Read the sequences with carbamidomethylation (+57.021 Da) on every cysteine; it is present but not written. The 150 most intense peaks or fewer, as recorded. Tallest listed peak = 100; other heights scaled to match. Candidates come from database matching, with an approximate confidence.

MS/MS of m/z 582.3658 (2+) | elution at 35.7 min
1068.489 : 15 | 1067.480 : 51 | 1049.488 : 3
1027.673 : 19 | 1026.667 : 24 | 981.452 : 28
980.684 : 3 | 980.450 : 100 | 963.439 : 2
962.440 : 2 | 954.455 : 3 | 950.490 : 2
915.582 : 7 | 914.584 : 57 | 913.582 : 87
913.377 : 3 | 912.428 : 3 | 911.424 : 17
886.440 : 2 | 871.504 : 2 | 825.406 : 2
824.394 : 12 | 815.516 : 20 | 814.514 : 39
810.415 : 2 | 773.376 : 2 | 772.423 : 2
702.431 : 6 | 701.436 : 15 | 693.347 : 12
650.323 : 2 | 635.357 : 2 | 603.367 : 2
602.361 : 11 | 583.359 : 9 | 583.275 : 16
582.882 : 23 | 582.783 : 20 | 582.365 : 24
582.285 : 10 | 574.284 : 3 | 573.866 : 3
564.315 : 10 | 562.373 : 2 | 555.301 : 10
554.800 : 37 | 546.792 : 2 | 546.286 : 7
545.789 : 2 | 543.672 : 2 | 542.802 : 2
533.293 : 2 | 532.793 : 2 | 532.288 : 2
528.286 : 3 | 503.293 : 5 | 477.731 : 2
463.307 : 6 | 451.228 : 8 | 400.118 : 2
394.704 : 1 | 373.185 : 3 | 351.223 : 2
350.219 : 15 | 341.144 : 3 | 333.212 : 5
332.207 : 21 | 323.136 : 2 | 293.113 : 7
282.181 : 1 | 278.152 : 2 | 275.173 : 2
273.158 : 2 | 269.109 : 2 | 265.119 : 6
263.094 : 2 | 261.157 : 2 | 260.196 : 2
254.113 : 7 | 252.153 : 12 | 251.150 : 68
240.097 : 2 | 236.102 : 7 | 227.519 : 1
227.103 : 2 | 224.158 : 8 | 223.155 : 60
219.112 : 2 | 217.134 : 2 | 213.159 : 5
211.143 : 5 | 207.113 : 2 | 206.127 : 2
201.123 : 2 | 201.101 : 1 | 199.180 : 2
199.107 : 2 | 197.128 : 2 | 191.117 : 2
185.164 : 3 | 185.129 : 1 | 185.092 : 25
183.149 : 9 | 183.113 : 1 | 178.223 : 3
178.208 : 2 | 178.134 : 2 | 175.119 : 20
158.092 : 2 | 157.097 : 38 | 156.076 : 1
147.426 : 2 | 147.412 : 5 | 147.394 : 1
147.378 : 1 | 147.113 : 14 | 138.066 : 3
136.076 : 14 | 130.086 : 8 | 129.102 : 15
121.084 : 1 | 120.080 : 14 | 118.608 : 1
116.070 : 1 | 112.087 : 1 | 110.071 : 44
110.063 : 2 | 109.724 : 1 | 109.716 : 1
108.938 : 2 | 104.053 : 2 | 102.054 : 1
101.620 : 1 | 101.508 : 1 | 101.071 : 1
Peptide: HLVLVVNTLR
How sure: high, 99%
Mods: none
Elemental formula: C53H94N16O13
Theoretical neutral mass: 1162.7186 Da
Mass error: -1.4 ppm
Share of listed intensity explained: 46%
Bond coverage: 7 of 9
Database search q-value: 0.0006
Peak labels: 110.071 imm(H), 112.087 imm(R-NH3), 158.092 y1-NH3, 175.119 y1, 185.164 int LV-CO, 213.159 int LV, 223.155 a2, 224.158 a2 isotope, 251.150 b2, 252.153 b2 isotope, 332.207 b3-H2O, 333.212 b3-H2O isotope, 350.219 b3, 351.223 b3 isotope, 463.307 b4, 503.293 y4, 562.373 b5, 582.365 parent^2+, 602.361 y5, 603.367 y5 isotope, 701.436 y6, 702.431 y6 isotope, 814.514 y7, 815.516 y7 isotope, 913.582 y8, 914.584 y8 isotope, 915.582 y8 2nd isotope, 1026.667 y9, 1027.673 y9 isotope

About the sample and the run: Sample conditions: run type: standard; material: synthetic tryptic peptide pool. Instrument used: Orbitrap Fusion ETD. Fragmentation used: HCD. These are synthetic peptides, not a digest.